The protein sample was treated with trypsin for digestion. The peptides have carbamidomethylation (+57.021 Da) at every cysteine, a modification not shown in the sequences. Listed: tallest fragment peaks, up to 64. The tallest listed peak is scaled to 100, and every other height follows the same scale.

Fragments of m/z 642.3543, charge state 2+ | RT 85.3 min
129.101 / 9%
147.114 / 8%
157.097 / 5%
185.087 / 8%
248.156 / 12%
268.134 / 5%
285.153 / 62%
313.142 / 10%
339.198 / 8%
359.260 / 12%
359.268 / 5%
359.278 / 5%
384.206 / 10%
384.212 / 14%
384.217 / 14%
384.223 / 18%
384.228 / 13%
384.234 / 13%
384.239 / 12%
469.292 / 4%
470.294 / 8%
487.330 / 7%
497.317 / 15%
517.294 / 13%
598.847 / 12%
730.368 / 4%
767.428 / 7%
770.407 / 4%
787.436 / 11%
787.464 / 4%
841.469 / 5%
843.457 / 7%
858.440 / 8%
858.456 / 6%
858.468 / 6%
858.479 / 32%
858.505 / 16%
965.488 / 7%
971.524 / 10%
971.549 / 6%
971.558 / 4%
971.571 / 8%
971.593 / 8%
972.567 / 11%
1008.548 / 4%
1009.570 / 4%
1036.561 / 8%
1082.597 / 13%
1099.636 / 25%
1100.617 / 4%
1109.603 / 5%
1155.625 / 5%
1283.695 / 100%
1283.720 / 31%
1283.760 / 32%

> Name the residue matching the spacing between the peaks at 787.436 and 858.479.
The interval measures 71.043 and matches alanine (A), residue mass 71.037.

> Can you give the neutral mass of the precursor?
A neutral mass of 1282.694 Da follows from (m/z − 1.00728) × 2.

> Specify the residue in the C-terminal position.
That is lysine (K).

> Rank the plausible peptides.
  SPQLANRPTATK | 99%

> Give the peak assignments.
129.101 y1-H2O
147.114 y1
157.097 a2
248.156 y2
285.153 a3
384.212 b7 2+
517.294 y5
598.847 y11 2+
767.428 b7
770.407 y7-NH3
787.436 y7
841.469 y8-NH3
858.479 y8
971.558 y9
1036.561 b10
1082.597 y10-NH3
1099.636 y10

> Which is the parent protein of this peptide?
Hop family adhesin AlpB (alpB, A0AAE7DVB1, Helicobacter pylori), residues 463 to 474 (other genes whose proteins hold it: 9).

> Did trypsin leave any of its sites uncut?
It has none.

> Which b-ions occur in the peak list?
b7 and b10.

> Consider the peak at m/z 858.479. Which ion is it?
The signal at m/z 858.479 corresponds to y8, namely the last 8 residues (ANRPTATK), charge 1+.